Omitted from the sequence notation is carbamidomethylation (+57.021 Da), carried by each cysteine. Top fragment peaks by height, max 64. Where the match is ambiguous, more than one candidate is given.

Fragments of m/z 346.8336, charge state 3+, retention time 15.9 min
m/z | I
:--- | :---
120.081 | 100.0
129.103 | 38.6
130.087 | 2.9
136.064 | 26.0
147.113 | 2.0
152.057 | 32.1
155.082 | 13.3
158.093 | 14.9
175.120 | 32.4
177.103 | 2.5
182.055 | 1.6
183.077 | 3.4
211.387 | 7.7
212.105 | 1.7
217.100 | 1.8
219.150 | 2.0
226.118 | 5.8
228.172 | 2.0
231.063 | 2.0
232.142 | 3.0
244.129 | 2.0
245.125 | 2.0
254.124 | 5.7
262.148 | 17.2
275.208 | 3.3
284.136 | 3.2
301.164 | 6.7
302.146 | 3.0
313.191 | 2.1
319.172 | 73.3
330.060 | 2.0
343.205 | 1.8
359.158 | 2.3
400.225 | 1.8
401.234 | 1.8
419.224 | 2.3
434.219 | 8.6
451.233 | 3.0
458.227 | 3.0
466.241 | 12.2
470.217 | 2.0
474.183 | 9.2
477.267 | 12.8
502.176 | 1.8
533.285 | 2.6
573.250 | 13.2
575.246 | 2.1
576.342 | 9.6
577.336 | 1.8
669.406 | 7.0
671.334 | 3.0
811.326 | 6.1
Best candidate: VKDDDFGSR
ID confidence: high, 99%
Precursor mass error: +1.1 ppm
Explained intensity: 58%
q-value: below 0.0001
Precursor neutral mass: 1037.479 Da
Order taken from the database: none
Fragment assignments: 120.081 imm F | 158.093 y1-NH3 | 175.120 y1 | 228.172 b2 | 231.063 int DD | 244.129 int KD | 245.125 y2-NH3 | 262.148 y2 | 301.164 y3-H2O | 302.146 y3-NH3 | 319.172 y3 | 359.158 int KDD | 458.227 b4 | 466.241 y4 | 470.217 y8^2+ | 474.183 int KDDD | 573.250 b5 | 811.326 y7

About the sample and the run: This one is from Brucella abortus. Conditions of this sample: strain: 104-M; material: cells. The proteins were cleaved with trypsin. Source instrument: Q Exactive.